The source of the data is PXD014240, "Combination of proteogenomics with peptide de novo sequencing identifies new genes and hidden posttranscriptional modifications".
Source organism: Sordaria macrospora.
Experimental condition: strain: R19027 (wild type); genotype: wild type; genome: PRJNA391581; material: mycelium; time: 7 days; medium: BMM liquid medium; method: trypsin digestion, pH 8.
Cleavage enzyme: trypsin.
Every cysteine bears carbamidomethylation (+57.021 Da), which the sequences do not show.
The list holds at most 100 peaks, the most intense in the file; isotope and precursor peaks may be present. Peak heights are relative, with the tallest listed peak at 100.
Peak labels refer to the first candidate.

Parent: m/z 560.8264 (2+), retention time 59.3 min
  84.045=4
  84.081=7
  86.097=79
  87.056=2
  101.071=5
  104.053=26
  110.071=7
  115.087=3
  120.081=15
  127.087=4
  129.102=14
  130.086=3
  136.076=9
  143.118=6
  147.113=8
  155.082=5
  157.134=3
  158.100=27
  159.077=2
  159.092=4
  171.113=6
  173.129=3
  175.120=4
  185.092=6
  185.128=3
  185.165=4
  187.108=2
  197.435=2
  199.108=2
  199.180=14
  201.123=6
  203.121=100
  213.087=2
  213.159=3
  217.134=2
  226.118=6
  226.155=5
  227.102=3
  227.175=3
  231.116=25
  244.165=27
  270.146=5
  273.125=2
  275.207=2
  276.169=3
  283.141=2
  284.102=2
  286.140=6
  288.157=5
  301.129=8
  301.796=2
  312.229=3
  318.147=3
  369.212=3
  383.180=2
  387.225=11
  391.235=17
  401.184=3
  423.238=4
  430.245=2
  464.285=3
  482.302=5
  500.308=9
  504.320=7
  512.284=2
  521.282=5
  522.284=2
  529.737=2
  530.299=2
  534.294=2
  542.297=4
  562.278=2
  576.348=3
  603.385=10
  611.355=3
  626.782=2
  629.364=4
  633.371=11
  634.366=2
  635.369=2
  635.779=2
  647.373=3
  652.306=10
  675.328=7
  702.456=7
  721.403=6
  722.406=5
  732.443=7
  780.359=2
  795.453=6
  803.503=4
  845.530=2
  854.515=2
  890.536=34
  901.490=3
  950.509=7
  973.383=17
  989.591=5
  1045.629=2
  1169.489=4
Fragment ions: 203.121 a2, 86.097 immonium L/I, 890.536 y8, 244.165 y2, 104.053 immonium M, 231.116 b2, 391.235 y3, 120.081 immonium F, 129.102 y1-H2O, 387.225 internal VSTV, 603.385 y5, 147.113 y1, 84.081 immonium K-NH3, 702.456 y6, 504.320 y4, 201.123 internal TV, 270.146 internal VST-H2O, 288.157 internal VST, 989.591 y9, 226.155 y2-H2O, 803.503 y7, 185.165 internal VL-CO, 130.086 y1-NH3, 401.184 b4-H2O, 213.159 internal VL, 312.229 internal VVL, 173.129 internal TV-CO, 318.147 b3, 187.108 internal VS
Call: MVSTVVLFPK
Estimated confidence: 99%
PTMs: none
Calculated mass: 1119.6362 Da
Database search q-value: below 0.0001
Source protein: Ribosomal protein s17 (SMACR_01597, A0A8S9A1H2)
Organism: Sordaria macrospora
Precursor neutral mass: 1119.638 Da
Residues whose order the peaks leave open: none
Probably mixed in: VADLSLAAFGR, charge 2, m/z 560.31; its peaks: 171.113 b2, 175.120 y1, 286.140 b3, 521.282 y5, 634.366 y6, 721.403 y7